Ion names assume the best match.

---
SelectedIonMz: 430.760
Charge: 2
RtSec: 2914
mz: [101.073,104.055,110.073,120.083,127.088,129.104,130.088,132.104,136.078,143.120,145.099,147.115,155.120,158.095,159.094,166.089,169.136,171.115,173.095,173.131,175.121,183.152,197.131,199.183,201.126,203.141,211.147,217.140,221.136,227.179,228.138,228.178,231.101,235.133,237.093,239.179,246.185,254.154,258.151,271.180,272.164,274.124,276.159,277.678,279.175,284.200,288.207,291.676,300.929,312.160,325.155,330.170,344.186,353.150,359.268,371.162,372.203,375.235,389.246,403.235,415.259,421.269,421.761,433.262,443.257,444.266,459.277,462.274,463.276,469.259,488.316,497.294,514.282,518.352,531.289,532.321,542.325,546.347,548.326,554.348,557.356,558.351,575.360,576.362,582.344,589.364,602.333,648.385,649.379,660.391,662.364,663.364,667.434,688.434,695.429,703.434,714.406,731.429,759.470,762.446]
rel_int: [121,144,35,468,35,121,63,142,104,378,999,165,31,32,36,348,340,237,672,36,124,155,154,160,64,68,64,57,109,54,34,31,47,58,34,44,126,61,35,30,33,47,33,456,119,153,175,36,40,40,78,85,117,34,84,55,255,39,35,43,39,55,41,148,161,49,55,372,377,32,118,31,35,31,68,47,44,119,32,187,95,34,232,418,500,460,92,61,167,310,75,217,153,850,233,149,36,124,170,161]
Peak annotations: {"147.115": "y1", "246.185": "y2", "359.268": "y3", "488.316": "y4", "589.364": "y5", "688.434": "y6", "759.470": "y7", "173.095": "b2", "272.164": "b3", "714.406": "b7", "129.104": "y1-H2O", "130.088": "y1-NH3", "254.154": "b3-H2O", "145.099": "a2", "421.761": "precursor-H2O++", "312.160": "int VTE-H2O", "330.170": "int VTE", "344.186": "int TEL", "443.257": "int VTEL"}
Leading candidate: TAVTELVK
How sure: probable, 90%
Chemical formula: C38H69N9O13
Intensity explained: 30%
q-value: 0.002
Protein: Fructose-1,6-bisphosphate aldolase, class II (fba, A0A2R7ZQQ4)
Species: Carnobacterium divergens
Neutral mass: 859.505 Da

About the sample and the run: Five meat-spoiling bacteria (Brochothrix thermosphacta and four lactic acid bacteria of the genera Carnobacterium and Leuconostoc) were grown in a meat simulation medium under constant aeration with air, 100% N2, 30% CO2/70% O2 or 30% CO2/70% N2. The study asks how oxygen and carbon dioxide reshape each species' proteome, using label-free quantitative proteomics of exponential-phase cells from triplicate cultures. Sample conditions: material: bacterial cells; medium: meat simulation medium; time: exponential growth phase. The proteins underwent trypsin digestion. Which instrument and fragmentation? Q Exactive HF-X and HCD.